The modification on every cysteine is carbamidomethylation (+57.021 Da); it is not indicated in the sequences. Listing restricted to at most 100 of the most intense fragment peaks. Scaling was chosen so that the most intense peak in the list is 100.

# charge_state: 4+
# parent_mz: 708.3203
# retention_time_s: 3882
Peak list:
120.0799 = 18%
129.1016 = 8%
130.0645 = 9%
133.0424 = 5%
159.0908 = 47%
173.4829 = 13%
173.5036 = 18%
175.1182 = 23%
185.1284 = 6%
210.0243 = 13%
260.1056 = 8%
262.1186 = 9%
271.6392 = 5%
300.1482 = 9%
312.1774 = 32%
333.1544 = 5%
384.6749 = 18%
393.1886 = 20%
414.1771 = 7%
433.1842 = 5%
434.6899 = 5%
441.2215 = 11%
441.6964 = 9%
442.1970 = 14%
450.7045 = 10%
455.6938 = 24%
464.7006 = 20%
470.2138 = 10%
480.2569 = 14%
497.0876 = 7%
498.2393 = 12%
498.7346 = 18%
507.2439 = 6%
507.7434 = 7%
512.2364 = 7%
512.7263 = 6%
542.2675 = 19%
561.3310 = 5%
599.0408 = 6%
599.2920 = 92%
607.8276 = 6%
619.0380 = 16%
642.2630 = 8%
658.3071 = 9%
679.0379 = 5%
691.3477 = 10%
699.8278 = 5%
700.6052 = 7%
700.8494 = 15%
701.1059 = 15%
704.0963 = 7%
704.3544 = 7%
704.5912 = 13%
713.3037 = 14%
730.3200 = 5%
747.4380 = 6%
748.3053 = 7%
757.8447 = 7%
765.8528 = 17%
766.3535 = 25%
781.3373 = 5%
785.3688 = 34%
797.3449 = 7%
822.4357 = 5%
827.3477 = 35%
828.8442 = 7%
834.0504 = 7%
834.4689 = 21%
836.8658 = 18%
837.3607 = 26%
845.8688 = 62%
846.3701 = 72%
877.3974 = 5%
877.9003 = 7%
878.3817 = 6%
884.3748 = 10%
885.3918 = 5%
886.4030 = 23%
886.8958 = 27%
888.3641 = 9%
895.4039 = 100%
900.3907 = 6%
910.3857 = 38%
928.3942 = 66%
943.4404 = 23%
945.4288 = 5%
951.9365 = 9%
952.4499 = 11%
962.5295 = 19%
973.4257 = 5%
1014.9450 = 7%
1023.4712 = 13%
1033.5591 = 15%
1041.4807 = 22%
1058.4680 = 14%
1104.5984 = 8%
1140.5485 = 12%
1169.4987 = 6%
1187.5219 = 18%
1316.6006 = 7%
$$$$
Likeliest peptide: FNAHGDANTIVCNTKEDGTWGTEHR
Reliability: 0.99
Elemental formula: C118H176N38O42S
Calculated mass: 2829.2525 Da
Intensity explained: 71%
Backbone bonds with an ion: 21 of 24
From protein: Galectin-1 (Lgals1, P16045)
Observed mass: 2829.252 Da
Order taken from the database: F1-N2, G5-D6, N13-T14
Identified fragments: imm F (120.0799) | imm C(cam) (133.0424) | imm W (159.0908) | y1 (175.1182) | int(VC) (260.1056) | b2 (262.1186) | y4(2+) (271.6392) | y5(2+) (300.1482) | y2 (312.1774) | b3 (333.1544) | y6-NH3(2+) (384.6749) | y6(2+) (393.1886) | b8(2+) (414.1771) | y3 (441.2215) | b9-H2O(2+) (455.6938) | b9(2+) (464.7006) | b4 (470.2138) | b10-H2O(2+) (512.2364) | b10-NH3(2+) (512.7263) | y4 (542.2675) | y5 (599.2920) | b6 (642.2630) | y11(2+) (658.3071) | y12-H2O(2+) (699.8278) | b7 (713.3037) | y13(2+) (765.8528) | y13(2+)+i (766.3535) | y6 (785.3688) | b22(3+) (797.3449) | b8 (827.3477) | y14-H2O(2+) (836.8658) | y14-NH3(2+) (837.3607) | y14(2+) (845.8688) | y14(2+)+i (846.3701) | b16-H2O(2+) (877.9003) | b16-NH3(2+) (878.3817) | y7 (886.4030) | b16(2+) (886.8958) | y15(2+) (895.4039) | b9-H2O (910.3857) | b9 (928.3942) | y8 (943.4404) | y16(2+) (951.9365) | b19-NH3(2+) (1014.9450) | b19(2+) (1023.4712) | b10 (1041.4807) | y9 (1058.4680) | b11 (1140.5485) | y10-H2O (1169.4987) | y10 (1187.5219)

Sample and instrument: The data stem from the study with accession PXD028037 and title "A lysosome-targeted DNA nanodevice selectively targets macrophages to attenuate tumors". Organism of origin: Mus musculus. Peptides were produced with trypsin as the protease. Setup: Orbitrap Fusion Lumos, HCD.